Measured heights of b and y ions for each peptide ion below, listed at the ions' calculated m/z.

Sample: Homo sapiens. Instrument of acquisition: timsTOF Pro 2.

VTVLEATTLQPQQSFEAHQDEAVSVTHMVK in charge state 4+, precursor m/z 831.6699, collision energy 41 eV
[
401.218	86 = y7++
514.281	47 = y4+
542.318	68 = b5+
613.356	6 = b6+
672.335	100 = y12++
714.397	31 = y6+
714.403	59 = b7+
740.864	83 = y13++
776.383	50 = y14++
801.429	51 = y7+
815.451	28 = b8+
900.497	42 = y8+
914.438	47 = y16++
957.954	68 = y17++
971.534	23 = y9+
1021.984	37 = y18++
1056.594	12 = b10+
1100.577	14 = y10+
1134.539	72 = y20++
1198.569	39 = y21++
1215.604	46 = y11+
1255.111	55 = y22++
]

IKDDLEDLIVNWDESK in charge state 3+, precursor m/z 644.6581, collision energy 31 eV
[
363.187	16 = y3+
415.201	25 = b7++
439.206	38 = y7++
471.743	57 = b8++
472.240	35 = b4+
478.214	23 = y4+
495.748	20 = y8++
528.285	31 = b9++
577.819	22 = b10++
664.294	53 = y5+
714.367	16 = b6+
778.337	35 = y6+
829.394	48 = b7+
877.405	95 = y7+
942.478	100 = b8+
990.489	45 = y8+
1055.562	17 = b9+
1103.573	15 = y9+
1154.630	10 = b10+
1218.600	5 = y10+
]

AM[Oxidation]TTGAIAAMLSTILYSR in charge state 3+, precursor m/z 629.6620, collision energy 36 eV
[
425.214	54 = y3+
538.298	35 = y4+
549.234	52 = b6+
651.382	50 = y5+
662.318	57 = b7+
733.355	62 = b8+
752.430	50 = y6+
804.392	41 = b9+
839.462	100 = y7+
935.432	66 = b10+
952.546	52 = y8+
1083.587	30 = y9+
1154.624	41 = y10+
1466.804	22 = y14+
]

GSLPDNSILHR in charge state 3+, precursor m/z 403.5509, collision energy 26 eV
[
258.145	87 = b3+
312.178	62 = y2+
425.262	97 = y3+
538.346	100 = y4+
739.421	83 = y6+
784.384	8 = b8+
854.448	71 = y7+
]